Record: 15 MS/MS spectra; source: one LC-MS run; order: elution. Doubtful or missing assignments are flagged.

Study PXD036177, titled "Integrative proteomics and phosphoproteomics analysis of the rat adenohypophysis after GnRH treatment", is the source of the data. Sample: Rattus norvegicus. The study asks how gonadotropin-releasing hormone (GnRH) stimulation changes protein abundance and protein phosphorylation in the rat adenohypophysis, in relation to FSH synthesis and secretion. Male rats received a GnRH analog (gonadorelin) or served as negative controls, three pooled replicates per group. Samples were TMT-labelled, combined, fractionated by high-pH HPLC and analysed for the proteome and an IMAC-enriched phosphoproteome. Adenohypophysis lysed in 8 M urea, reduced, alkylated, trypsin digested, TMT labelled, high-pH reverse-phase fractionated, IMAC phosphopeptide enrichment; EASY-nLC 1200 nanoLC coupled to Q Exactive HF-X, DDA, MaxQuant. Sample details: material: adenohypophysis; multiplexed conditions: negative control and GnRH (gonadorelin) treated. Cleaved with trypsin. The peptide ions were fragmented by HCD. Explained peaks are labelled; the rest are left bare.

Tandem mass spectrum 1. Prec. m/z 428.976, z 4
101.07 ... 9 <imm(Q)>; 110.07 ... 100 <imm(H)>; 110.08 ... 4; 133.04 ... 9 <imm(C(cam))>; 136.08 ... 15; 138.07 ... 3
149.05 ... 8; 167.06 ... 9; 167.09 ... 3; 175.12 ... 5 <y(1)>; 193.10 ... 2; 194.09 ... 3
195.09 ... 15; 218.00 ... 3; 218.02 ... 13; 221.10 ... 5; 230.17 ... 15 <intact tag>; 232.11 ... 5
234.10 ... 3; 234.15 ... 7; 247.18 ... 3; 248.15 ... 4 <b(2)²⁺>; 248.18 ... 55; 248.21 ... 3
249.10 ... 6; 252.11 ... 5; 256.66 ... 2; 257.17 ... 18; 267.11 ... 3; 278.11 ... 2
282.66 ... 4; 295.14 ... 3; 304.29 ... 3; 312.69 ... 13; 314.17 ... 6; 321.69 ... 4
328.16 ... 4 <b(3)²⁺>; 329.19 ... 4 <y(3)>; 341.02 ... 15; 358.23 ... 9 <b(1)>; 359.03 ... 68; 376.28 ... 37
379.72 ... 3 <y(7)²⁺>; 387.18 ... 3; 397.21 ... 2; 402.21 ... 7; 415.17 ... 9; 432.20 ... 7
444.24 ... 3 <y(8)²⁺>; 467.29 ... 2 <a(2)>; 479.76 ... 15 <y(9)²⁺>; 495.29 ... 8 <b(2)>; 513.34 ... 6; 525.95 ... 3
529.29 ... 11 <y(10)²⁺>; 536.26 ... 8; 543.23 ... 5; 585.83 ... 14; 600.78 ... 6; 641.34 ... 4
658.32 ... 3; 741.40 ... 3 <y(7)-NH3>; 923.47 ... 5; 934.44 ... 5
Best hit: [TMT6plex]-QHC[Carbamidomethyl]VAETATRPGR picked at isotope +1
Reliability: 0.75
Observed mass: 1711.875 Da (M+1 peak)

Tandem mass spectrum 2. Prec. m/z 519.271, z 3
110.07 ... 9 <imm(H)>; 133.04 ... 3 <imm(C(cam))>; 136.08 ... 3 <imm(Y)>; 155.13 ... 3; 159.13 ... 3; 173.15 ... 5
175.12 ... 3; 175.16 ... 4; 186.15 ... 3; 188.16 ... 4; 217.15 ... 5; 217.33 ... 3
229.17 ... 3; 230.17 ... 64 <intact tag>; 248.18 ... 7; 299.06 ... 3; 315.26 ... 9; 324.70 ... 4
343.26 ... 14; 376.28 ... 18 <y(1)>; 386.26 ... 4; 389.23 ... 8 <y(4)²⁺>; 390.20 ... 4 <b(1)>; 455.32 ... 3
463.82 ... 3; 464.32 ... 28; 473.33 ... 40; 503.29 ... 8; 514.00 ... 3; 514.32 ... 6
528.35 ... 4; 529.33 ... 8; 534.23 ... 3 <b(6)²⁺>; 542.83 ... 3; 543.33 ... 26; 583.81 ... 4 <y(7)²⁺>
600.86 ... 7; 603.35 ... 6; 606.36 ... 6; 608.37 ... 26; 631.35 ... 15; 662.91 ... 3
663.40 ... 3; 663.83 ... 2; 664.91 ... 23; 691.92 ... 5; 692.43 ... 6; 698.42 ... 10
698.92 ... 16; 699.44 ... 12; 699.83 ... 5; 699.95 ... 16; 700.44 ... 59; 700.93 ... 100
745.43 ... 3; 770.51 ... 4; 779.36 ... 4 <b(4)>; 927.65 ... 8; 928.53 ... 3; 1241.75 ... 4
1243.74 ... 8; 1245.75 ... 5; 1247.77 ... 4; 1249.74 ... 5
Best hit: [TMT6plex]-C[Carbamidomethyl]PYEEHIK[TMT6plex] + a sodium ion in place of a proton (+21.982 Da) (site open)
Reliability: 0.30
Observed mass: 1554.791 Da

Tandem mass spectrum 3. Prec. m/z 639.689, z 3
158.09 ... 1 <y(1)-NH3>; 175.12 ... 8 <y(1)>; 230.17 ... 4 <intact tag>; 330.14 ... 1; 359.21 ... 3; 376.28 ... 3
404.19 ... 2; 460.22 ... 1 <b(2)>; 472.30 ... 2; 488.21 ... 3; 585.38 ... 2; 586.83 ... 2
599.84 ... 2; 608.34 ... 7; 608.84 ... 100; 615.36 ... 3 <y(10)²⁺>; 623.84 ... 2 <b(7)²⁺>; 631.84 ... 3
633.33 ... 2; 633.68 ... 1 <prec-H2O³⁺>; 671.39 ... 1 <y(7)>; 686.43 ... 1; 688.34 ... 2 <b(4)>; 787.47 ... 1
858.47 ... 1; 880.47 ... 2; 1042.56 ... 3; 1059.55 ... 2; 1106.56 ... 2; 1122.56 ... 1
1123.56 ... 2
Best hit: [TMT6plex]-DDIDNSK[TMT6plex]PAAGLSR
Reliability: 0.80
Observed mass: 1916.045 Da

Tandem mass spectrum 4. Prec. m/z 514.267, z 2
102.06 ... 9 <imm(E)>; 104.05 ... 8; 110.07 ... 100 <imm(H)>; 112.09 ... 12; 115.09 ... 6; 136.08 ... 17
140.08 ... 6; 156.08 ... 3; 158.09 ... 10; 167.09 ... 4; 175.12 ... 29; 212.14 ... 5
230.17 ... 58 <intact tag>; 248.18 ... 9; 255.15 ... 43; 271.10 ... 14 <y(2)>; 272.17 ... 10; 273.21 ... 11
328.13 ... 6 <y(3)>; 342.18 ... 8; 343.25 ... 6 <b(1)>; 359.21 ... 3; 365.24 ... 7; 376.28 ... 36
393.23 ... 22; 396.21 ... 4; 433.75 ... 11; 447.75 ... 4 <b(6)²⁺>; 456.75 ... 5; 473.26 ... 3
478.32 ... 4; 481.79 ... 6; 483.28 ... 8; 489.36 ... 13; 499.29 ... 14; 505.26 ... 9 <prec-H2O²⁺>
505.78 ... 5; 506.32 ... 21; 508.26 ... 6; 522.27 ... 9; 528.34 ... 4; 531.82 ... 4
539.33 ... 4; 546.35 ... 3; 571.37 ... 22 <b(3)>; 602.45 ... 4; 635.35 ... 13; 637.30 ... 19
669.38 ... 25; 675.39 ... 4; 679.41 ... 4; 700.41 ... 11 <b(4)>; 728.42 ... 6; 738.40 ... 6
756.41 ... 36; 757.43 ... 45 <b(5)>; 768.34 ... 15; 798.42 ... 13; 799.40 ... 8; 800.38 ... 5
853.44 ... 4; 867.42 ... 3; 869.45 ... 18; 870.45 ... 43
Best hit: [TMT6plex]-LLDEGHD
Reliability: 0.95
Calculated mass: 1026.5185 Da
Observed mass: 1026.519 Da

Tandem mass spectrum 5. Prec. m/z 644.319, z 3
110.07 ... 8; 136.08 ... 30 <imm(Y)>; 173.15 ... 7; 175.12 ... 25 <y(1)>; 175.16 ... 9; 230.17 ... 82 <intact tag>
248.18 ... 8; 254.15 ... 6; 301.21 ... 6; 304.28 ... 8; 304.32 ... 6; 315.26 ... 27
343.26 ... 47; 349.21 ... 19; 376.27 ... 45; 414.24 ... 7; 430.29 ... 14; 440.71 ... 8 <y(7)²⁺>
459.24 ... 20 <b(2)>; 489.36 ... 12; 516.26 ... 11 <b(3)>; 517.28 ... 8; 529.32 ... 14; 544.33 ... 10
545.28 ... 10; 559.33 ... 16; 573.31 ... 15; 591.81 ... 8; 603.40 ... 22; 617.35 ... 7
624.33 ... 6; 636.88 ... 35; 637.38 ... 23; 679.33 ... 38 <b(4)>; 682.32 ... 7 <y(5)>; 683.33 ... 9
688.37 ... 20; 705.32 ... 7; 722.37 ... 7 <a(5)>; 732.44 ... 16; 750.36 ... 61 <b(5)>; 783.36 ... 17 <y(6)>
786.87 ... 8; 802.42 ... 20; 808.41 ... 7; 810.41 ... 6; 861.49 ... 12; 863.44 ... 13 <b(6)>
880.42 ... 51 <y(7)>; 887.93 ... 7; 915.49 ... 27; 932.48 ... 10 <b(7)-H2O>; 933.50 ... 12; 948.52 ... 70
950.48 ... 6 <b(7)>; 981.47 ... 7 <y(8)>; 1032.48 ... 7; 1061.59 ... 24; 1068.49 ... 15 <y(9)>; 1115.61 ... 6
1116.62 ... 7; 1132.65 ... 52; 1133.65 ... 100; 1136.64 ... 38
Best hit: [TMT6plex]-NN[Deamidated]GYAISTPTSEQYR
Reliability: 0.80
Not ruled out: [TMT6plex]-N[Deamidated]NGYAISTPTSEQYR (0.20)
These differ only in where the modification sits.
Observed mass: 1929.935 Da

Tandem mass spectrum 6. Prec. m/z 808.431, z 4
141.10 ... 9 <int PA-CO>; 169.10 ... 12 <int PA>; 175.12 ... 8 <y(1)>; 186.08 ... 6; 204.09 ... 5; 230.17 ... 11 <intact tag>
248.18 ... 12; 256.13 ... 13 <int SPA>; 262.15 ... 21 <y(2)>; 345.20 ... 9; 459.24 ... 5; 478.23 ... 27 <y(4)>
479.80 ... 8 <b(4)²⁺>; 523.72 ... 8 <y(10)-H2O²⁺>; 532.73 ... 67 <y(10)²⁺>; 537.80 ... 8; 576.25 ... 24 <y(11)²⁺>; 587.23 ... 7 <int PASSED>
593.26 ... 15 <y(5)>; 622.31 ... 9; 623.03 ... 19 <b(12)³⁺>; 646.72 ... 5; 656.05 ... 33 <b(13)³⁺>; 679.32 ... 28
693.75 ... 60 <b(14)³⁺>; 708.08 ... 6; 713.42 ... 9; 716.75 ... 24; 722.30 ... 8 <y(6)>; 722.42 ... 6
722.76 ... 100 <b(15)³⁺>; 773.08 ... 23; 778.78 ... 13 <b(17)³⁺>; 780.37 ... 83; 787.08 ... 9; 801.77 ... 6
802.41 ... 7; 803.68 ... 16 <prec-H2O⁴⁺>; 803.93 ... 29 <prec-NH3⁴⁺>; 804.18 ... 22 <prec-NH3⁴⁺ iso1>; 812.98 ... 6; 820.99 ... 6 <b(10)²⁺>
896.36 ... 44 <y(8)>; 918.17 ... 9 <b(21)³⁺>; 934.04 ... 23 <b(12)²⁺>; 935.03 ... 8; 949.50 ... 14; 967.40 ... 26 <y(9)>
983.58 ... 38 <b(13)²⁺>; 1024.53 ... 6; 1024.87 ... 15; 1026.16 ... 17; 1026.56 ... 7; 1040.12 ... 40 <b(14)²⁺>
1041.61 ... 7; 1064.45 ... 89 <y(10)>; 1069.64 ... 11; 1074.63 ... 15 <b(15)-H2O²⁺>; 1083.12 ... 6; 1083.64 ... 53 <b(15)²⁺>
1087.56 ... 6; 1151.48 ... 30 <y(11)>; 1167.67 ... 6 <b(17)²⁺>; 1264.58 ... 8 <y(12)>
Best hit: [TMT6plex]-EK[TMT6plex]LETTQRPVPEVLSPASSEDSESR picked at isotope +1
Reliability: 0.99
Calculated mass: 3228.6880 Da
Observed mass: 3229.695 Da (M+1 peak)

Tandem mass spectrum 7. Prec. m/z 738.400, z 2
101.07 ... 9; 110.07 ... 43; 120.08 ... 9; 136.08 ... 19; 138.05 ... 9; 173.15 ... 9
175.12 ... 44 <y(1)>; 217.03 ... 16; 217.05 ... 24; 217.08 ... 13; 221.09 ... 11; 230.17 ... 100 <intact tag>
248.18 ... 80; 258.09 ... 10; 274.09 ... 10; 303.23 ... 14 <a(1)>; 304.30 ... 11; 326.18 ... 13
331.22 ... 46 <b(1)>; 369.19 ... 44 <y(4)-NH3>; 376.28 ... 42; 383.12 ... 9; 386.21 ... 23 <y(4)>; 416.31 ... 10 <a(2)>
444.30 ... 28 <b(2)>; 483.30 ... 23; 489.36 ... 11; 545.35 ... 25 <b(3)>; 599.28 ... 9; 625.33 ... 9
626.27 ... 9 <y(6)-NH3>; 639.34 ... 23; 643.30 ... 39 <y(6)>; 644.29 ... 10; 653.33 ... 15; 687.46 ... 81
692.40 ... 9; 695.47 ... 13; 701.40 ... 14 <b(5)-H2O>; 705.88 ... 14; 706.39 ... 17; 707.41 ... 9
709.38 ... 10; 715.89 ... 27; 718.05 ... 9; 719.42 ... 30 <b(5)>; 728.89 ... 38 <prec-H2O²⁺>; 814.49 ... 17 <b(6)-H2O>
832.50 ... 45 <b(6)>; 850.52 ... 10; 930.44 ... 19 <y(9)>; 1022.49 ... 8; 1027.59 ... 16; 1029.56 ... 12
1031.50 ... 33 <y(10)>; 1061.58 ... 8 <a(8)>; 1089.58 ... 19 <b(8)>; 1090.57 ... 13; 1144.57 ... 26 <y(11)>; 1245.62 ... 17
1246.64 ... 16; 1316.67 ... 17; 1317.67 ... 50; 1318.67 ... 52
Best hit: [TMT6plex]-TLTSSLPC[Carbamidomethyl]PGGR picked at isotope +1
Reliability: 0.99
Calculated mass: 1473.7813 Da
Observed mass: 1474.785 Da (M+1 peak)

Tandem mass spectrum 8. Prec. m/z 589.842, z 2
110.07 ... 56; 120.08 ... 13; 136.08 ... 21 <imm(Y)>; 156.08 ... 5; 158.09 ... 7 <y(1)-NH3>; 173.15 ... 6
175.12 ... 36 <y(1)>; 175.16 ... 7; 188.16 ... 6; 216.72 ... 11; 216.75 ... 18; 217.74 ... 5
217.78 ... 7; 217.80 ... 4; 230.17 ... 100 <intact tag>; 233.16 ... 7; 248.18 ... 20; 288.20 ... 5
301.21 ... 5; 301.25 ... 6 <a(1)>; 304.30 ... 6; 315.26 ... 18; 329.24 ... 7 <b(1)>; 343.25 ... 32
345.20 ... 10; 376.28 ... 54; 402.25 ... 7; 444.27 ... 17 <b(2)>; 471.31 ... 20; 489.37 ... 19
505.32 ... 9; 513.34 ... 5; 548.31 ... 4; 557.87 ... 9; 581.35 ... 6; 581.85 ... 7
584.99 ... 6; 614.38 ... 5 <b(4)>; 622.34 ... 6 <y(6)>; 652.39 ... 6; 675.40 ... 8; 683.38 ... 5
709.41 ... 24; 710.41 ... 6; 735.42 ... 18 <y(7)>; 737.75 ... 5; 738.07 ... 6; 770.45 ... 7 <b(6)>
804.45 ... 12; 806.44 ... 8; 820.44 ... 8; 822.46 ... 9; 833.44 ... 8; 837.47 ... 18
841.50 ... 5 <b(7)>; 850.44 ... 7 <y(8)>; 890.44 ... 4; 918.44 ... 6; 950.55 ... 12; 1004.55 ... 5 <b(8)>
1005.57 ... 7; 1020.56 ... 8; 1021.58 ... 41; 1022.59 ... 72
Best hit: [TMT6plex]-VN[Deamidated]LGVGAYR
Reliability: 0.99
Calculated mass: 1177.6658 Da
Observed mass: 1177.669 Da

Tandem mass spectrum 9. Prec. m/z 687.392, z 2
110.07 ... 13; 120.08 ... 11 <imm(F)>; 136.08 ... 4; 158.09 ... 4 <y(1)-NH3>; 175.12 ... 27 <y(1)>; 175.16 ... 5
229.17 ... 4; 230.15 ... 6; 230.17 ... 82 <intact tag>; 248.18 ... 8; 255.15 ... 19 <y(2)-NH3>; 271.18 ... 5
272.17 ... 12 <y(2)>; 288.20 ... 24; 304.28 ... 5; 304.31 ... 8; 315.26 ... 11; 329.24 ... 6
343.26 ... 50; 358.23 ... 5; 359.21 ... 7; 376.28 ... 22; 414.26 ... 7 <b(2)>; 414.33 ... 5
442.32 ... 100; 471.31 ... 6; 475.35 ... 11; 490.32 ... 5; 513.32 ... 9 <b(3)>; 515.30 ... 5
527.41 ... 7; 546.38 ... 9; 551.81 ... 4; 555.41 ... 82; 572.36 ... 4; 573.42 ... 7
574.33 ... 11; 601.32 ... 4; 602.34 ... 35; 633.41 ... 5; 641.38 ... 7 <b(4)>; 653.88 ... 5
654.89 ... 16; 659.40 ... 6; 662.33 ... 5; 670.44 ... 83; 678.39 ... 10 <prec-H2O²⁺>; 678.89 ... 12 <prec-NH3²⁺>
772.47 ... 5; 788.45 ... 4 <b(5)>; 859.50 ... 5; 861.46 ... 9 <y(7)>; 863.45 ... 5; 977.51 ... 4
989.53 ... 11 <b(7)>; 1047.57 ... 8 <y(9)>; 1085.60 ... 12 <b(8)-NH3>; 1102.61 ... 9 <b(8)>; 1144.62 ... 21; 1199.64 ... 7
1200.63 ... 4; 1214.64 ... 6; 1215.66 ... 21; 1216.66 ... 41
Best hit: [TMT6plex]-PSVQFSNLPR
Reliability: 0.99
Calculated mass: 1372.7666 Da
Observed mass: 1372.769 Da

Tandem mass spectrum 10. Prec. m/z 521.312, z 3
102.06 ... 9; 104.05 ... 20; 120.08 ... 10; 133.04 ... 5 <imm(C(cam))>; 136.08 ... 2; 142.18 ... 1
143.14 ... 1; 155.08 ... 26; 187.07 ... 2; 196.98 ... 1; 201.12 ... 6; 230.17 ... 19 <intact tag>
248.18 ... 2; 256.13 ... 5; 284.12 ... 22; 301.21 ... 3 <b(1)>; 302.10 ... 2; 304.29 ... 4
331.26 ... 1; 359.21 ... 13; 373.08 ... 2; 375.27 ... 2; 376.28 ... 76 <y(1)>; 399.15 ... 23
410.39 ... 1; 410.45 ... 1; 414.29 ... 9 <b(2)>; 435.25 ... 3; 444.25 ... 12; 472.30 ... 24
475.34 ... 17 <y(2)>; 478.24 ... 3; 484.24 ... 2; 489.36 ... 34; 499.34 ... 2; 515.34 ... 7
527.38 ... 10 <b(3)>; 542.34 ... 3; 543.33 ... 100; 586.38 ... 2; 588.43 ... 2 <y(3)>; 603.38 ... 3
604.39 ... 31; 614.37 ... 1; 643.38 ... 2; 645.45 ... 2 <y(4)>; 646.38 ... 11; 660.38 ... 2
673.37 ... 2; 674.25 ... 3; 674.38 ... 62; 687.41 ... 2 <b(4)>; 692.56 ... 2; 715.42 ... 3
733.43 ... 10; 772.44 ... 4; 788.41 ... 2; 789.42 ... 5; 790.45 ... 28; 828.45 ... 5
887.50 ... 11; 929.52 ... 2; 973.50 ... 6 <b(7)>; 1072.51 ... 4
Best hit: [TMT6plex]-AILC[Carbamidomethyl]NDGLVK[TMT6plex] picked at isotope +1
Reliability: 0.99
Calculated mass: 1559.9111 Da
Observed mass: 1560.914 Da (M+1 peak)

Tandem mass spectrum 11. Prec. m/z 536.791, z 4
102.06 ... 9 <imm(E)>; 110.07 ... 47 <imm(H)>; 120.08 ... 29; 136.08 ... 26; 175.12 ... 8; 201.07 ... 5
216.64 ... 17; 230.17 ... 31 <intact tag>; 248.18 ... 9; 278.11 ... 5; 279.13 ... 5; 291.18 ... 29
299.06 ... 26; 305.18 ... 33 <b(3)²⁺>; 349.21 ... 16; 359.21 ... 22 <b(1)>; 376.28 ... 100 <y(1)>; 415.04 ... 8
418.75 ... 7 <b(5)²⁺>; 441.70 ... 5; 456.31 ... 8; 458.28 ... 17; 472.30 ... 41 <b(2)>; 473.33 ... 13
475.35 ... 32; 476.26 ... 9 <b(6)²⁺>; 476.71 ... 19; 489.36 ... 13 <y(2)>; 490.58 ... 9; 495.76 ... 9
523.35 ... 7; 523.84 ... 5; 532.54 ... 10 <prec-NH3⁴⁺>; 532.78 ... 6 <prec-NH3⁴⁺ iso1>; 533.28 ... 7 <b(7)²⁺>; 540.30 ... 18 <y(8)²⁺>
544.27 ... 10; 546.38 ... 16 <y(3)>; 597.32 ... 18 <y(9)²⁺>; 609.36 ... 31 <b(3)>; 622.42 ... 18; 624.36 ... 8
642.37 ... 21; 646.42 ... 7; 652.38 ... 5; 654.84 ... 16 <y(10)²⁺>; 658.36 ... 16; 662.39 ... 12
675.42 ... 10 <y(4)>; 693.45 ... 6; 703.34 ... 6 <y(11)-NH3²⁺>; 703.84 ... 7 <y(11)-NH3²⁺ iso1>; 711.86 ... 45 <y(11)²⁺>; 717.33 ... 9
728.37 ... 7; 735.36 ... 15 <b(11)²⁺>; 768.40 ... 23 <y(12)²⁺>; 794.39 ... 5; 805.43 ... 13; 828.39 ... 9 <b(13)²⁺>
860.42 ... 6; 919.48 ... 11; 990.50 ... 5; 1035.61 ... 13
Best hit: [TMT6plex]-ELHLNDNPLGDEGLK[TMT6plex] and a sodium ion in place of a proton (+21.982 Da), position not fixed by the fragments
Reliability: 0.90
Observed mass: 2143.135 Da

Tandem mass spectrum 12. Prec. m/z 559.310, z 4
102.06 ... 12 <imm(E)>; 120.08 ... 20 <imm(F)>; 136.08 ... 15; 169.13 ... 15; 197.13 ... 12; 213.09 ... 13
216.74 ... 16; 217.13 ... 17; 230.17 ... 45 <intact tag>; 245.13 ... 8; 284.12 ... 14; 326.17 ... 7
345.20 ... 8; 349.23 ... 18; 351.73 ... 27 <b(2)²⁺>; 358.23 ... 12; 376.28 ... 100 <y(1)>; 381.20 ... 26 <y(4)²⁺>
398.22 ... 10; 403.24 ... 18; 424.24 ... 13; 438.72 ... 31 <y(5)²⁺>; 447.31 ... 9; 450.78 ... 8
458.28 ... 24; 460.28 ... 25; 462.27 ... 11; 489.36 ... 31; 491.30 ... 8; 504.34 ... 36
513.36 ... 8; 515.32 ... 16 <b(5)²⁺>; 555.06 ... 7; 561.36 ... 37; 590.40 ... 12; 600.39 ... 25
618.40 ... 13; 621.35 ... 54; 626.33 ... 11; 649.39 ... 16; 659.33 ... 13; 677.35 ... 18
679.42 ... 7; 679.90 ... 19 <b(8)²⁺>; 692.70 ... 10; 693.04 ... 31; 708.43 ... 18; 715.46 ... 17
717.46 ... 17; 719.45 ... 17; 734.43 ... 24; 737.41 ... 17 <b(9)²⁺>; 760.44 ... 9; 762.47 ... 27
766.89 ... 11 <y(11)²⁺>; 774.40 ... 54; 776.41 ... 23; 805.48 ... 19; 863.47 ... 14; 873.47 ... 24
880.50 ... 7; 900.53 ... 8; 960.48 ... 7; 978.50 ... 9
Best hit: [TMT6plex]-K[TMT6plex]DVVELTDDTFDK[TMT6plex] and a sodium ion in place of a proton (+21.982 Da), position not fixed by the fragments
Reliability: 0.30
Observed mass: 2233.211 Da

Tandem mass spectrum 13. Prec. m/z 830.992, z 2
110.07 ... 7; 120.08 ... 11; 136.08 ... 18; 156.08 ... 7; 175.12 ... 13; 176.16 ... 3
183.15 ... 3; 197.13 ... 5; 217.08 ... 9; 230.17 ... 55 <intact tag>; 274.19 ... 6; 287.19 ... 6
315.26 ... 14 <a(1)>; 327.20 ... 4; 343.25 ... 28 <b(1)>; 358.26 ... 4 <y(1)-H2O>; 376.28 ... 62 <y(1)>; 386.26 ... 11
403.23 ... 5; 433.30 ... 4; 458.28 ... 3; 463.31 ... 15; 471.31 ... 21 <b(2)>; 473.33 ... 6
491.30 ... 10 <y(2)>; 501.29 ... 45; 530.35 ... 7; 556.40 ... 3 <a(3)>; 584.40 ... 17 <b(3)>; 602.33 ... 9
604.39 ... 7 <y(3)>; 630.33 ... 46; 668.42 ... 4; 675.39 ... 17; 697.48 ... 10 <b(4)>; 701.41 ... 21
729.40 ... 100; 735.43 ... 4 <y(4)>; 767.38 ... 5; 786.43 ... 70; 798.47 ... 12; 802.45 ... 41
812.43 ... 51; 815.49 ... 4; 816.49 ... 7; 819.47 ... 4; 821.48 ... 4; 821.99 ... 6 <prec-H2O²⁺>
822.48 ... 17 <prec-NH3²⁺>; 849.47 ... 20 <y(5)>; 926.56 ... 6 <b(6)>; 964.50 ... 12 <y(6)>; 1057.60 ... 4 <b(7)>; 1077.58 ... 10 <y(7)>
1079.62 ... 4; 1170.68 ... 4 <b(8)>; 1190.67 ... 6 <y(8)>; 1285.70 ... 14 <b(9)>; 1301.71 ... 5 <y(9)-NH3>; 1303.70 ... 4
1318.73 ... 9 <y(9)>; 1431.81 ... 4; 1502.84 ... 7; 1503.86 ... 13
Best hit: [TMT6plex]-IQLIN[Deamidated]NMLDK[TMT6plex]
Reliability: 0.98
Calculated mass: 1659.9635 Da
Observed mass: 1659.969 Da

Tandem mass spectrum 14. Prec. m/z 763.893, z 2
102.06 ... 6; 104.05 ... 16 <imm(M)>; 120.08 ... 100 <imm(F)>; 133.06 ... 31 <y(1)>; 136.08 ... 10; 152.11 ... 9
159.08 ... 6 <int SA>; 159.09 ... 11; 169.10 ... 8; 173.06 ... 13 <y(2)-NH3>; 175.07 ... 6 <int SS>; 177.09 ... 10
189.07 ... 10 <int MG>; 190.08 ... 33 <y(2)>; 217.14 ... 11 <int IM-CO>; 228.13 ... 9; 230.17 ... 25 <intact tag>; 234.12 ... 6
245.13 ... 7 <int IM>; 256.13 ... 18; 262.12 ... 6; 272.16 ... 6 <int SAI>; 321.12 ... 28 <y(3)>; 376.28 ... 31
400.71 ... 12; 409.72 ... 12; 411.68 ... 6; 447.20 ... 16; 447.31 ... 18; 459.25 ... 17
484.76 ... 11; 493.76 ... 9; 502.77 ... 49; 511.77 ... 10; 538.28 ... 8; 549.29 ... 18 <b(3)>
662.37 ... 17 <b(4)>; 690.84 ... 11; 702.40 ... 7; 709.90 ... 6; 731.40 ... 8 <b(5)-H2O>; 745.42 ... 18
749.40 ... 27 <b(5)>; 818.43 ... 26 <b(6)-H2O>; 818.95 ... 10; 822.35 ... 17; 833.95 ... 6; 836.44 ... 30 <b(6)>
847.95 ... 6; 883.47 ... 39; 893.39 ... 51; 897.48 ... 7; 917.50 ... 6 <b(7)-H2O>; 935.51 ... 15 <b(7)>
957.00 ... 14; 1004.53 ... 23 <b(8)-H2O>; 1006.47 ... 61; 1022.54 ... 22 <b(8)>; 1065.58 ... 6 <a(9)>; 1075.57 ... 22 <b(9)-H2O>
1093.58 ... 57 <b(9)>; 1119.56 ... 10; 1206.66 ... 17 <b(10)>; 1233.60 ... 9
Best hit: [TMT6plex]-FGDLSSVSAIMGN
Reliability: 0.99
Calculated mass: 1525.7649 Da
Observed mass: 1525.771 Da

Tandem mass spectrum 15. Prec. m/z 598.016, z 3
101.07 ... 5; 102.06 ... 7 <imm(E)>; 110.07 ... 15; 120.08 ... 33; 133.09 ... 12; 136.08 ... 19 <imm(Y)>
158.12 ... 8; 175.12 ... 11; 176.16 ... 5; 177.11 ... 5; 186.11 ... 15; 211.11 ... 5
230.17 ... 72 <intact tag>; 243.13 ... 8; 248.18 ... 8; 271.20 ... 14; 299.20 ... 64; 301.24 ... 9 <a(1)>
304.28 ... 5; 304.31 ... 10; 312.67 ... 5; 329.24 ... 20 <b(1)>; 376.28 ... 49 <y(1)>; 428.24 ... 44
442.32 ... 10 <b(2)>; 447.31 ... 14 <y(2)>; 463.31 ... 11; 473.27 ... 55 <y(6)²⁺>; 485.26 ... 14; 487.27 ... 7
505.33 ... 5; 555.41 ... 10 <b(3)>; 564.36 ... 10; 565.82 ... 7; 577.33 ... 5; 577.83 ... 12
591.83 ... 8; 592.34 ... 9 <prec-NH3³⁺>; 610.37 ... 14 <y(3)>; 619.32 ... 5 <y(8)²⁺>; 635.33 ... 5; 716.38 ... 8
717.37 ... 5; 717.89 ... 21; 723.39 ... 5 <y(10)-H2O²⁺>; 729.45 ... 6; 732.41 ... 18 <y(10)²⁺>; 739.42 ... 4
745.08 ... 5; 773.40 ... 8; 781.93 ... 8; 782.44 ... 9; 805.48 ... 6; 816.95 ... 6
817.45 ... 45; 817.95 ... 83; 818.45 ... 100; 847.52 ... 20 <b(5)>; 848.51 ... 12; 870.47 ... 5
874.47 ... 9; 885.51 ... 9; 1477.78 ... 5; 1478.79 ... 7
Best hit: [TMT6plex]-VLLYEALEYAK[TMT6plex] with a sodium ion in place of a proton (+21.982 Da); the site is not settled
Reliability: 0.90
Observed mass: 1791.026 Da